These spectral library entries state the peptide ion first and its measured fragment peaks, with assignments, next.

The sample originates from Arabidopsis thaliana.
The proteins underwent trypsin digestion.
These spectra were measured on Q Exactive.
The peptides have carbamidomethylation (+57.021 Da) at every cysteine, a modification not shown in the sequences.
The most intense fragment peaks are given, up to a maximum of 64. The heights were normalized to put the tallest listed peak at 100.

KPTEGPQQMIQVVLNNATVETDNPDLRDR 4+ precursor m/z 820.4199
425.210 4 b8-17^2
433.727 7 b8^2
443.229 5 y7^2
472.283 11
499.244 7 b9^2
502.230 1
513.265 2 b5
527.331 2
541.317 3 y4-18
547.274 2 b10-17^2
559.335 6 y4
563.270 2
610.292 5
619.813 9 b11^2
628.321 3
642.380 2
669.348 8 b12^2
684.360 2
707.364 2
718.029 2
724.338 3
738.364 10 b7
743.434 5
751.364 12 y13^2
771.399 3 y6
785.414 7
786.078 2
800.392 2
808.387 15 y14^2
811.445 18
848.408 4
856.896 6 y15-17^2
865.416 53 y15^2
866.444 18 b8
867.434 6 y7-18
869.403 3
885.457 13 y7
913.438 7 y16-17^2
921.956 67 y16^2
927.431 3
938.463 3
963.479 3
971.487 96 y17^2
977.473 4
982.469 6 y8-18
997.480 34 b9
1012.502 6 y18-17^2
1021.022 82 y18^2
1037.055 20
1076.536 44 y19-17^2
1085.052 100 y19^2
1092.549 9 b10-18
1110.561 26 b10
1141.599 26 y20^2
1207.601 7
1238.623 10 b11
1337.705 9 b12
Confidence: 0.99

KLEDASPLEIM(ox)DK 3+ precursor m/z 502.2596
345.180 14 y3-64
399.228 12 y7-64^2
409.173 26 y3
431.227 45 y7^2
440.249 11
486.258 16 b4
522.262 42 y4
557.295 31 b5
569.293 19
587.309 38 y5-64
616.334 13 a6
626.318 62 b6-18
633.294 22 y5-18
644.327 100 b6
651.305 79 y5
700.388 26 y6-64
764.386 45 y6
797.441 23 y7-64
861.439 27 y7
Confidence: 0.99

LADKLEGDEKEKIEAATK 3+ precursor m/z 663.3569
509.304 22 y9^2
519.278 9 y5
541.357 10
564.311 26
573.825 25 y10^2
601.987 34 y16^3
625.666 41 y17^3
632.367 15 y6
634.770 7
636.313 6
657.355 33 parent-18^3
670.370 8 b6
678.852 7 b12^2
693.319 21
705.286 7
724.363 53 y13^2
760.458 25 y7
780.910 100 y14^2
807.303 7
839.432 14
842.423 24 b8
845.462 8
857.850 7
871.354 21
879.865 50
889.503 21 y8
893.973 7 y16-17^2
902.469 52 y16^2
937.991 43 y17^2
971.469 7 b9
1126.579 18
Confidence: 0.99

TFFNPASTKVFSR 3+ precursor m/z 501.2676
496.782 100 y9^2
508.288 19 y4
545.296 11 y10-17^2
553.802 23 y10^2
627.336 34 y11^2
636.389 6 y5
737.427 9 y6
824.465 37 y7
895.499 18 y8
992.553 70 y9
Confidence: 0.99